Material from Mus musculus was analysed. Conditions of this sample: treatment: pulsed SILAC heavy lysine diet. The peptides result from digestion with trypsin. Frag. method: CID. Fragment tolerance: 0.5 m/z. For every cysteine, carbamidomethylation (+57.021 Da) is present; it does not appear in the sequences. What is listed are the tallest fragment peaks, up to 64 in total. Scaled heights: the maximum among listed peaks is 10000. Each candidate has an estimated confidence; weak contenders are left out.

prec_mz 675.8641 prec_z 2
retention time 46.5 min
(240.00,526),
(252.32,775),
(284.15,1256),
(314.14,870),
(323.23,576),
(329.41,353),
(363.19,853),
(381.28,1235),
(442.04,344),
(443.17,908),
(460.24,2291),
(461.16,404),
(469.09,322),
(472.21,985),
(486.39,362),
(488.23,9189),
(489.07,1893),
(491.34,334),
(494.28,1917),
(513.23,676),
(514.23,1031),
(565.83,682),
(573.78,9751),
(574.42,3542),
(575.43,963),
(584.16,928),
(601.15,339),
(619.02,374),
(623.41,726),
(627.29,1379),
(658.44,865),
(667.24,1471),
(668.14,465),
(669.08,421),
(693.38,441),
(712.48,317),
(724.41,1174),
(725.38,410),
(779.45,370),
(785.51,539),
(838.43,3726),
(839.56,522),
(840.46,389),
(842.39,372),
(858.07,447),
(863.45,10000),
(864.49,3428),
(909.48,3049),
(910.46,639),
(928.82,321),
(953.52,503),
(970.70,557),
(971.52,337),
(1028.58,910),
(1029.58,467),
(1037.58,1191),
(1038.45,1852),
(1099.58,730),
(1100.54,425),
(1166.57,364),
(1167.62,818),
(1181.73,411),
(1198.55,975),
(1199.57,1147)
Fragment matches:
ion	m/z
y2	252.32
y3	381.28
y4	494.28
y5	623.41
y6	724.41
y7	838.43
y8	909.48
y9	1037.58
y10	1166.57
b3	314.14
b5	513.23
b6	627.29
b10	1099.58
b11	1198.55
b9-NH3	953.52
y3-H2O or y6++	363.19
y6 isotope	725.38
y7 isotope	839.56
y8 isotope	910.46
b10 isotope	1100.54
Peptide: ALEQANTELEVK[Label:13C(6)]
Conf.: 0.99
Theoretical neutral mass: 1349.7134 Da; Mass error: +0.2 ppm; Backbone bonds with an ion: 10 of 11; Source protein: Keratin, type I cytoskeletal 15 (Krt15, Q61414); Location: 118-129; Species: Mus musculus